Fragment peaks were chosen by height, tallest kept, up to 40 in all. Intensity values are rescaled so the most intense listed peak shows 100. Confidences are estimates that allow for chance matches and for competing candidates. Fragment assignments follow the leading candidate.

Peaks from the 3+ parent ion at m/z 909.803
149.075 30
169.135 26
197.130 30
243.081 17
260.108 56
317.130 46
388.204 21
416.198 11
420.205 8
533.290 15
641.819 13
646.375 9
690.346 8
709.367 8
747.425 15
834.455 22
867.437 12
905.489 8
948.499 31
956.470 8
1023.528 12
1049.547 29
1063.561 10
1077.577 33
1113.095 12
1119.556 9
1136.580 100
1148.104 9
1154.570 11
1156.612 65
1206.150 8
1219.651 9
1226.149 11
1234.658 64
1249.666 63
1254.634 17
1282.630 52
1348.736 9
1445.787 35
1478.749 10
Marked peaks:
y3 +NMR: 420.205
y4 +L: 533.290
y5 +I: 646.375
y6 +T: 747.425
y7 +S: 834.455
y8 +N: 948.499
y9 +T: 1049.547
y10 +S: 1136.580
y11 +I: 1249.666
y12 +V: 1348.736
y13 +P: 1445.787
y19 2+: 1077.577
y20 2+ +A: 1113.095
y21 2+ +S: 1156.612
y22 2+ +V: 1206.150
y23 2+ +G: 1234.658
b2 +MQ: 260.108
b3 +G: 317.130
b4 +V: 416.198
b9: 956.470
b11 +PT: 1154.570
b12 +Q: 1282.630
b12 2+: 641.819
b13 2+ +P: 690.346
b14 +V: 1478.749
y10-NH3: 1119.556
y21-NH3 2+: 1148.104
y23-NH3 2+: 1226.149
b2-NH3: 243.081
a4: 388.204
a12: 1254.634
internal-PV-CO: 169.135
internal-PV: 197.130
internal-PREPTQ: 709.367
Possible sequences: {"MQGVSAPREPTQPVISTNSTILNMR": "confident, 99%"}
Calculated monoisotopic mass: 2726.3844 Da
From protein: Cyclin-dependent kinase 9 (LOC113505617, A0A7E5WUI6)
Protein positions: 1-25
Organism: Trichoplusia ni
Residues the ladder does not order: M1-Q2, P7-E9, P10-T11, N23-R25

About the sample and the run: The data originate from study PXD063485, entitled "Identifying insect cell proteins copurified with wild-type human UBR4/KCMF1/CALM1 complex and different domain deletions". Sample origin: Trichoplusia ni. Recorded for this sample: strain: High Five cells; material: purified recombinant human UBR4/KCMF1/CALM1 complex with copurified insect proteins; extract: HisTrap affinity and size-exclusion purification. Cleaved with trypsin. The instrument was Orbitrap Exploris 480, and the fragmentation method was HCD.